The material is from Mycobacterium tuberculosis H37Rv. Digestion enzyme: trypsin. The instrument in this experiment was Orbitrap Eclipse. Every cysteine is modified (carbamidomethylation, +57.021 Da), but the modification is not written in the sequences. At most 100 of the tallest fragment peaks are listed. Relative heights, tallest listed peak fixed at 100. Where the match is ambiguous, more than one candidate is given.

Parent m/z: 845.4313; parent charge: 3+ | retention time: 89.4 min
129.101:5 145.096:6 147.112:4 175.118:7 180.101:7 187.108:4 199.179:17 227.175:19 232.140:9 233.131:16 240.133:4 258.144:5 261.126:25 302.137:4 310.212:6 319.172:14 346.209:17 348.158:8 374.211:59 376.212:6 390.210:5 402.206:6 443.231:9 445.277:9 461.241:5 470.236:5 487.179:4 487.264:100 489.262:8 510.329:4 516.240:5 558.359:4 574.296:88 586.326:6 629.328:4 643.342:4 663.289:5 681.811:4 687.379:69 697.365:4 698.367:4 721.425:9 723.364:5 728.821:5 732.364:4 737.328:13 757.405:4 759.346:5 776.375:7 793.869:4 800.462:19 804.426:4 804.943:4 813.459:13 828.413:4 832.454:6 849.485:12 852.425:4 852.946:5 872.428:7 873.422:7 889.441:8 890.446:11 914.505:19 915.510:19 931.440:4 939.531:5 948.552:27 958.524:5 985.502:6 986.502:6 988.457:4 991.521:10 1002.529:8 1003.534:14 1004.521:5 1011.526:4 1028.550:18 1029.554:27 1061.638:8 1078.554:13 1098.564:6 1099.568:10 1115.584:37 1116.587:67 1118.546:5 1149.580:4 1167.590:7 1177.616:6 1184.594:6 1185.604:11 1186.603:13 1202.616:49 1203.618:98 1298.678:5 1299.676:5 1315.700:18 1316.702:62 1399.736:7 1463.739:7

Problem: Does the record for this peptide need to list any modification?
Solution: Modifications to report: none.

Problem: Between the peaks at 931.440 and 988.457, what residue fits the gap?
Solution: The residue matching the gap of 57.017 is glycine (G), residue mass 57.021.

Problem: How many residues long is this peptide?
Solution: Number of residues: 24.

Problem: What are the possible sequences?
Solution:
1. TAGEKVTDEGEGGNQIVQYLVAQK - near certain

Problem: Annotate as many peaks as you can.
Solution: 129.101 y1-H2O, 145.096 a2, 147.112 y1, 258.144 y2-NH3, 346.209 y3, 445.277 y4, 558.359 y5, 586.326 b6, 721.425 y6, 728.821 b15-NH3++, 737.328 b15++, 793.869 b16++, 832.454 y7-NH3, 849.485 y7, 931.440 b9, 948.552 y8, 988.457 b10, 1061.638 y9

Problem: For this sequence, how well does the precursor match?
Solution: theoretical_mz=845.4293; error=+2.4 ppm.

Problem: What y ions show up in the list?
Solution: y1, y3, y4, y5, y6, y7, y8 and y9.